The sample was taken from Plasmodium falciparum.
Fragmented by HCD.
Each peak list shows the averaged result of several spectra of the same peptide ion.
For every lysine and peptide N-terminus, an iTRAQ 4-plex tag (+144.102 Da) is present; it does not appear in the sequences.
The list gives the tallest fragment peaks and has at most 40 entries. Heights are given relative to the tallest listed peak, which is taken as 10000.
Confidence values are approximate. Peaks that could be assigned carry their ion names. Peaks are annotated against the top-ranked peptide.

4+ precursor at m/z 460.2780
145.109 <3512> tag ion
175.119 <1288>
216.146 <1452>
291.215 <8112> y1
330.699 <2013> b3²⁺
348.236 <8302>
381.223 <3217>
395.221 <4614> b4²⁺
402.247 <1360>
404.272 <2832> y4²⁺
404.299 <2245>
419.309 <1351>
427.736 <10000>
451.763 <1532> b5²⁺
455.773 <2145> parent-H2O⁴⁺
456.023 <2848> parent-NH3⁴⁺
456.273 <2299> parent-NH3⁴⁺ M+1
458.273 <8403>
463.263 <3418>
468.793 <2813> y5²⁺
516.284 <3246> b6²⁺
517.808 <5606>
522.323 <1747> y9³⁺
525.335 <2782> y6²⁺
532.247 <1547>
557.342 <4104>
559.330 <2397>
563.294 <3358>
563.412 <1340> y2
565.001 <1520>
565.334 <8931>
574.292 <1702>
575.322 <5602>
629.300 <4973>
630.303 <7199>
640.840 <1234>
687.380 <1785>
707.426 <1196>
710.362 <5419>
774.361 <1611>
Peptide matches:
  EKNELEMLKK - secure
Matched intensity: 30%; Cleavages seen: 7 of 9; Order not shown by the fragments: K2-N3, M7-L8